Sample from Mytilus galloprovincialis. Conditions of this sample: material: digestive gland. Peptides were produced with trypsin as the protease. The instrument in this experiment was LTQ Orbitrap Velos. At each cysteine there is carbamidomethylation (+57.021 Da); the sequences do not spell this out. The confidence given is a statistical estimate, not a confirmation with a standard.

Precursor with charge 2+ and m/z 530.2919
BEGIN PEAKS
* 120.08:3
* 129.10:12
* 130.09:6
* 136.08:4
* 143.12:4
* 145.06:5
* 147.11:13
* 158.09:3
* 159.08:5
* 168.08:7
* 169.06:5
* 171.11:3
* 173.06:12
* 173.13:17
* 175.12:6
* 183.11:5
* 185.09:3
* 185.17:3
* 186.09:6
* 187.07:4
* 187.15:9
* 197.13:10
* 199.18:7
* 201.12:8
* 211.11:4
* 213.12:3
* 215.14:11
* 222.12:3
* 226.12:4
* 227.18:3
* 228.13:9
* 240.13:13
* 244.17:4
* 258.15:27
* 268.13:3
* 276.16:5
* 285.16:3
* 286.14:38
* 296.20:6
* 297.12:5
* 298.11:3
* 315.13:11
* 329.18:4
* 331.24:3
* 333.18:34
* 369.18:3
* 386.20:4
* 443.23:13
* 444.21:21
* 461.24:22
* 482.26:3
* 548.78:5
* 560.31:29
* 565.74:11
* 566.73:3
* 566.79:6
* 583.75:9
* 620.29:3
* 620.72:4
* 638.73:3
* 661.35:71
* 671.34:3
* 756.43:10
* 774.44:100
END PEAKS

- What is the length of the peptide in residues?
  It has 10 residues.

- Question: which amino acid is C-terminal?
  K (lysine).

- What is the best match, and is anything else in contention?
  DGILTVQGEK, firm

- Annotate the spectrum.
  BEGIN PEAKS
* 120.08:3 unassigned
* 129.10:12 y1-H2O
* 130.09:6 y1-NH3
* 136.08:4 unassigned
* 143.12:4 GI-CO internal
* 145.06:5 a2
* 147.11:13 y1
* 158.09:3 QG-CO internal
* 159.08:5 GE-CO internal
* 168.08:7 unassigned
* 169.06:5 GE-H2O internal
* 171.11:3 GI internal
* 173.06:12 b2
* 173.13:17 TV-CO internal
* 175.12:6 unassigned
* 183.11:5 TV-H2O internal
* 185.09:3 unassigned
* 185.17:3 unassigned
* 186.09:6 QG internal
* 187.07:4 GE internal
* 187.15:9 LT-CO internal
* 197.13:10 LT-H2O internal
* 199.18:7 IL-CO internal
* 201.12:8 TV internal
* 211.11:4 unassigned
* 213.12:3 unassigned
* 215.14:11 LT internal
* 222.12:3 unassigned
* 226.12:4 unassigned
* 227.18:3 IL internal
* 228.13:9 VQ internal
* 240.13:13 unassigned
* 244.17:4 unassigned
* 258.15:27 a3
* 268.13:3 b3-H2O
* 276.16:5 y2
* 285.16:3 VQG internal
* 286.14:38 b3
* 296.20:6 unassigned
* 297.12:5 QGE-H2O internal
* 298.11:3 unassigned
* 315.13:11 QGE internal
* 329.18:4 TVQ internal
* 331.24:3 unassigned
* 333.18:34 y3
* 369.18:3 unassigned
* 386.20:4 TVQG internal
* 443.23:13 y4-H2O
* 444.21:21 y4-NH3
* 461.24:22 y4
* 482.26:3 b5-H2O
* 548.78:5 unassigned
* 560.31:29 y5
* 565.74:11 unassigned
* 566.73:3 unassigned
* 566.79:6 unassigned
* 583.75:9 unassigned
* 620.29:3 unassigned
* 620.72:4 unassigned
* 638.73:3 unassigned
* 661.35:71 y6
* 671.34:3 unassigned
* 756.43:10 y7-H2O
* 774.44:100 y7
END PEAKS

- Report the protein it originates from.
  Small heat shock protein 24.1 (G3GAE5), residues 183 to 192 (shared; other genes: 1).

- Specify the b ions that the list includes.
  b2 and b3.